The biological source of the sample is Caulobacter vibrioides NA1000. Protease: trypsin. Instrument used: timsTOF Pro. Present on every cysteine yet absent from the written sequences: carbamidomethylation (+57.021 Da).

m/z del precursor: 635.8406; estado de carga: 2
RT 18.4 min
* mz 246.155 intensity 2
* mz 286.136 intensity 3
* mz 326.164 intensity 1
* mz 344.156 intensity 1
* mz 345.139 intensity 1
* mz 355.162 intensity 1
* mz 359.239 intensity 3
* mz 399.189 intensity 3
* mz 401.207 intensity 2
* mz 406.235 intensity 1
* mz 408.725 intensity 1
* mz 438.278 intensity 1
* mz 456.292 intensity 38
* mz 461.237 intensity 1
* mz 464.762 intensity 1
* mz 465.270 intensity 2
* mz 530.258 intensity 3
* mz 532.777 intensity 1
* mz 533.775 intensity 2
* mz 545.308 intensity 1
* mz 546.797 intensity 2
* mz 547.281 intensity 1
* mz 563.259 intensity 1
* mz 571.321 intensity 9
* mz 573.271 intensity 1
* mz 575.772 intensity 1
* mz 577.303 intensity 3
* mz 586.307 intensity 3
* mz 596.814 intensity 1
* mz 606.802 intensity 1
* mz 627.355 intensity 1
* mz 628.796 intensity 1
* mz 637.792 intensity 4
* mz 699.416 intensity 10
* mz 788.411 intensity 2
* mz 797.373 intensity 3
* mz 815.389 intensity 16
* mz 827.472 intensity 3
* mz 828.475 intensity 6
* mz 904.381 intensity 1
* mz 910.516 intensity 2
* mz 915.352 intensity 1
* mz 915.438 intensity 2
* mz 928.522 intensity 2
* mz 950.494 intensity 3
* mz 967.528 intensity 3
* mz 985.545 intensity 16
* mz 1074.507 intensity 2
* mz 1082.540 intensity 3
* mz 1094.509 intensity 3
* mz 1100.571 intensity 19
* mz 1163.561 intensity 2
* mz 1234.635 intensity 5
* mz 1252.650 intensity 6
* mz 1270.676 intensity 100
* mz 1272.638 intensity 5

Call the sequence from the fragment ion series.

Precursor (2+) at m/z 635.8406: neutral mass 1269.667 Da.

y series, C-terminal end first, starting from the mass of water plus a proton (19.018):
y2 246.155: +227.137 = a gap consistent with A + R, or L/I + N, or Q + V
y3 359.239: +113.084 = L/I
y4 456.292: +97.053 = P
y5 571.321: +115.029 = D
y6 699.416: +128.095 = K
y7 827.472: +128.056 = Q
y8 928.522: +101.050 = T
y9 985.545: +57.023 = G
y10 1100.571: +115.026 = D
Last y ion to MH+: 170.10 = a gap consistent with A + V, or G + L/I

b series (read from the N-terminus; start 1.007, a proton):
b(n) 286.136: +285.129 = a gap consistent with E + R, or V + W
b(n) 815.389: +529.253 = a stretch of undetermined residues

What the steps support is <170.10>DGTQKDPL<227.137>; they leave the rest open. Leu and Ile weigh the same, so both are written L.

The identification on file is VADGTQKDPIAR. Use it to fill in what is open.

Gap 170.10 -> VA (170.106)
Gap 227.137 -> AR (227.138)
Total: 1269.668 Da calculated, 1269.667 Da from the precursor.

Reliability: 0.99
Ion assignments: [(1270.676, "precursor"), (456.292, "y4"), (1100.571, "y10"), (985.545, "y9"), (815.389, "b8"), (699.416, "y6"), (571.321, "y5"), (827.472, "y7"), (359.239, "y3"), (586.307, "y11++"), (286.136, "b3"), (797.373, "b8-H2O"), (399.189, "b8-H2O++"), (967.528, "y9-H2O"), (577.303, "y11-H2O++"), (246.155, "y2"), (928.522, "y8"), (910.516, "y8-H2O"), (345.139, "internal-ADGT"), (464.762, "y8++")]